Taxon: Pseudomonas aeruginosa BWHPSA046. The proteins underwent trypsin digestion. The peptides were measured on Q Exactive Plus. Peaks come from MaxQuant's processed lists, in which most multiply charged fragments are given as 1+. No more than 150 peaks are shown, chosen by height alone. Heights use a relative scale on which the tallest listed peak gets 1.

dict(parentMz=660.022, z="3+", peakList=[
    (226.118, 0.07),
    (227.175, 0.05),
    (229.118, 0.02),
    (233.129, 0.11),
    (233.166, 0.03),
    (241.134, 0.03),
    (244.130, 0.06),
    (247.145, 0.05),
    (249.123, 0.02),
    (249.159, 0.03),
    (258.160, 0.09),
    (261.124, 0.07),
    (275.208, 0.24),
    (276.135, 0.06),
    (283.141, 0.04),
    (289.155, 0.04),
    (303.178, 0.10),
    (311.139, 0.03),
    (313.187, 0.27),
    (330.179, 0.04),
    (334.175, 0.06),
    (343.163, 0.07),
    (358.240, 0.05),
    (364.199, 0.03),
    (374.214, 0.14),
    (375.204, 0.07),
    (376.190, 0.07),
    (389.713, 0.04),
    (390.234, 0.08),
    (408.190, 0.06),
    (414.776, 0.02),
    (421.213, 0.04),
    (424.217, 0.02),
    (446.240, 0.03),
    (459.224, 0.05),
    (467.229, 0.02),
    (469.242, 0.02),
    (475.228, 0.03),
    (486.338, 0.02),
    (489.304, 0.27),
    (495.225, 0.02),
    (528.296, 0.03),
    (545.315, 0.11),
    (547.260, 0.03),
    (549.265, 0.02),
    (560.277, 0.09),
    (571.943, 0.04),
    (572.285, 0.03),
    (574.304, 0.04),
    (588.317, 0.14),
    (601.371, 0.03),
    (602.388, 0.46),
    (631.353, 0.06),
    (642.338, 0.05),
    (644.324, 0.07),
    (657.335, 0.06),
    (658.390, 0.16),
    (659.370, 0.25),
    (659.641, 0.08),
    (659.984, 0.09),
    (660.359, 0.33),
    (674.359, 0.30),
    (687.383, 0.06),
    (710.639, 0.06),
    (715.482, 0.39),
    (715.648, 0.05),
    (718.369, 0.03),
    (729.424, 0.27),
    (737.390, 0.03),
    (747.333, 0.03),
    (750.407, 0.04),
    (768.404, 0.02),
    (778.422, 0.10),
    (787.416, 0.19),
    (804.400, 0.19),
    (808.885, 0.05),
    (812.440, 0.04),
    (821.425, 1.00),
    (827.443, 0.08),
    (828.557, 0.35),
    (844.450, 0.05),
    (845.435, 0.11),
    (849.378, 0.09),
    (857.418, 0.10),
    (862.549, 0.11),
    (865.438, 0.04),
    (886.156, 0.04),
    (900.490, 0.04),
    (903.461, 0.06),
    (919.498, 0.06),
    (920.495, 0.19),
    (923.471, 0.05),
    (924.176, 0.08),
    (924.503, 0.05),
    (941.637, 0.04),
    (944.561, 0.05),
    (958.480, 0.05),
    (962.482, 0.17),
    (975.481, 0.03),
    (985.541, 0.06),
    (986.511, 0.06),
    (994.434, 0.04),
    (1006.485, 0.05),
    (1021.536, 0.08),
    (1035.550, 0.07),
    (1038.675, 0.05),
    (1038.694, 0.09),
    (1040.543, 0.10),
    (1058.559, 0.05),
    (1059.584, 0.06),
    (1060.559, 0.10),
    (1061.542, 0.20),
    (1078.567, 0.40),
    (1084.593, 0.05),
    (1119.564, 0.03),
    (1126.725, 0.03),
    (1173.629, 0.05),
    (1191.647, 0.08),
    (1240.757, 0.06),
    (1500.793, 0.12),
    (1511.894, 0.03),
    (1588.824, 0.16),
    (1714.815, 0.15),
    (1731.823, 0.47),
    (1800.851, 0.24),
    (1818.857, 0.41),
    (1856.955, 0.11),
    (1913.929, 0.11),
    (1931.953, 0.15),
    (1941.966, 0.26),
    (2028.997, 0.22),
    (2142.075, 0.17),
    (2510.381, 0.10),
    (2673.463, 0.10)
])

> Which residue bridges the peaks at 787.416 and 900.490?
The step is 113.074; leucine or isoleucine (L/I) has residue mass 113.084 and matches it.

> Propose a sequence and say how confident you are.
  NVVFQAQLGTVFEK(carb)AQR	90%

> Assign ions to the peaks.
y2 303.178
y3 374.214
y4 545.315
y5 674.359
y6 821.425
y7 920.495
y8 1021.536
y9 1078.567
y10 1191.647
b3 313.187
b5 588.317
b7 787.416
b8 900.490
b10 1058.559
y5-NH3 657.335
y6-NH3 804.400
y7-NH3 903.461
y9-H2O 1060.559
y9-NH3 1061.542
y10-H2O 1173.629
y13-H2O 1500.793
b10-H2O 1040.543
int(VFQ) 375.204
int(VFQA) 446.240
int(FQAQ) 475.228

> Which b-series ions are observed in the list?
b3, b5, b7, b8 and b10.

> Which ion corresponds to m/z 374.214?
At m/z 374.214 the ion is y3, which denotes the last 3 residues (AQR), charge 1+.